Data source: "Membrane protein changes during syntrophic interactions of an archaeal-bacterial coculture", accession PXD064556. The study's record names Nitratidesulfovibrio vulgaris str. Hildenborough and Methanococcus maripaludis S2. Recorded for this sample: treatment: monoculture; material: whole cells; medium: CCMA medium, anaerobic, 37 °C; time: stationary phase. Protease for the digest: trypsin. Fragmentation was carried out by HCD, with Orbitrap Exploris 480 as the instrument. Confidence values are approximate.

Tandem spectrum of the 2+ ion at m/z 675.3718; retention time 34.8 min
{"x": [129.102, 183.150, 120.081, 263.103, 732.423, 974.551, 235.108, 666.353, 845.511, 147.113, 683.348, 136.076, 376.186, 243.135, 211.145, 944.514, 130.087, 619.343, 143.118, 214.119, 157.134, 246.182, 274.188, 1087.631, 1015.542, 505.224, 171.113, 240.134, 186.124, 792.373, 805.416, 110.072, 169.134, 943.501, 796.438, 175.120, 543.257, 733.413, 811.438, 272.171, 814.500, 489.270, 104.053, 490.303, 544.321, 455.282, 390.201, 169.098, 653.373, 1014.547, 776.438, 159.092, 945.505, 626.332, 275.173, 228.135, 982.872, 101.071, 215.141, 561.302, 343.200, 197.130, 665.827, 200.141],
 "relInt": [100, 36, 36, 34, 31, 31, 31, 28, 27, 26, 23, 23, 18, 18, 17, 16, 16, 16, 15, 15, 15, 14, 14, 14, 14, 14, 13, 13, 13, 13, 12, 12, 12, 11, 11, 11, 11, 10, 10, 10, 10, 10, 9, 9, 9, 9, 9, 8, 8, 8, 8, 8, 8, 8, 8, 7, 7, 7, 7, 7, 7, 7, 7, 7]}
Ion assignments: 147.11 -> y1 +K, 490.30 -> y4 +NKT, 619.34 -> y5 +E, 732.42 -> y6 +I, 845.51 -> y7 +I, 974.55 -> y8 +E, 1087.63 -> y9 +L, 544.32 -> y9^2, 263.10 -> b2 +DF, 376.19 -> b3 +L, 505.22 -> b4 +E, 129.10 -> y1-18, 130.09 -> y1-17, 235.11 -> a2, 666.35 -> precursor-18^2, 390.20 -> internal-FLE, 120.08 -> imm(F)
Proposed sequence: DFLEIIENKTK [confident]
Calculated monoisotopic mass: 1348.7238 Da | Share of listed intensity explained: 45% | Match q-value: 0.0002 | Protein: Phenylalanine--tRNA ligase alpha subunit (pheS, Q6LX56) | Location: 47-57 | Taxon: Methanococcus maripaludis | Measured neutral mass: 1348.729 Da | Residues whose order the peaks leave open: D1-F2, N8-T10